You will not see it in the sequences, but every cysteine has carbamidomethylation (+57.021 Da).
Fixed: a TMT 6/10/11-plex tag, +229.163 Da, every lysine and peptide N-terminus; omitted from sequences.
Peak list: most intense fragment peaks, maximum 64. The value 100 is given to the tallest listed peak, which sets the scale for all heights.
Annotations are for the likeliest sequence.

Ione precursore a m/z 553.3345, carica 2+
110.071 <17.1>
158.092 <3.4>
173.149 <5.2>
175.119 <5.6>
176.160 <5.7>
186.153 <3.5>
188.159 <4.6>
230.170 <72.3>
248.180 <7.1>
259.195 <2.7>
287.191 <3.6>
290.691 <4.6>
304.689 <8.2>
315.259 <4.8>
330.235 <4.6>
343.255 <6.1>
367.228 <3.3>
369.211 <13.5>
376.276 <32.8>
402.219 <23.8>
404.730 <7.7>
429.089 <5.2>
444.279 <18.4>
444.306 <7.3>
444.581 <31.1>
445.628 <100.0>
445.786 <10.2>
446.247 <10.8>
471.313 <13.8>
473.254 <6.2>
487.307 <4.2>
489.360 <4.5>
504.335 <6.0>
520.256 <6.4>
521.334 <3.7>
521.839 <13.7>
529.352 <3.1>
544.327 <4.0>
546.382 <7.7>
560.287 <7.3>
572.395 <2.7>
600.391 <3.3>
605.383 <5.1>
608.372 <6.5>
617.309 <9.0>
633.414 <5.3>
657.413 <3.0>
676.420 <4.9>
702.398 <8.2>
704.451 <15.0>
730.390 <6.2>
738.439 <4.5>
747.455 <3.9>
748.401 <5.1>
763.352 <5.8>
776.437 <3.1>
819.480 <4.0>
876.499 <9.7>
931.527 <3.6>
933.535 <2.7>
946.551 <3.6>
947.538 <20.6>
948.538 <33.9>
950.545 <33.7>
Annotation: {"tag ion": 230.170, "y1": 376.276, "b2": 402.219, "y5": 704.451, "b5": 617.309, "a6": 702.398, "y3": 546.382, "b4": 560.287, "b3": 473.254, "b6": 730.390, "y4": 633.414, "y2": 489.360, "y6": 819.480, "prec-H2O++": 544.327, "b1": 287.191, "y3-NH3": 529.352, "a1": 259.195}
Rank 1: GDASGLK
Estimated probability: 0.99
Modifications: only the fixed ones; Formula: C42[13C]8H86N10[15N]2O15; Monoisotopic mass: 1104.6545 Da; Error: -0.0 ppm; Explained intensity: 31%; Backbone bonds with an ion: 6 of 6; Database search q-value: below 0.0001; Precursor neutral mass: 1104.654 Da

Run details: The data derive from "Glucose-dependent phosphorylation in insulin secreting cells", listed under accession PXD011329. Material from Rattus norvegicus was analysed. The study asks how glucose stimulation changes protein phosphorylation and kinase activity over time in insulin-secreting rat beta-cells. INS-1E cells were exposed to high glucose (16.7 mM) or kept at low glucose (2.5 mM) for 5, 30 and 60 min. Samples were TMT10plex-multiplexed, so each run holds several conditions, and both phospho-enriched and non-enriched fractions were analysed. Sample details: strain: INS-1E; material: cell lysate; medium: Krebs-Ringer bicarbonate HEPES buffer; multiplexed conditions: high glucose 16.7 mM and low glucose 2.5 mM at 5, 30 and 60 min. Digestion of the proteins employed trypsin. The instrument was LTQ Orbitrap Elite.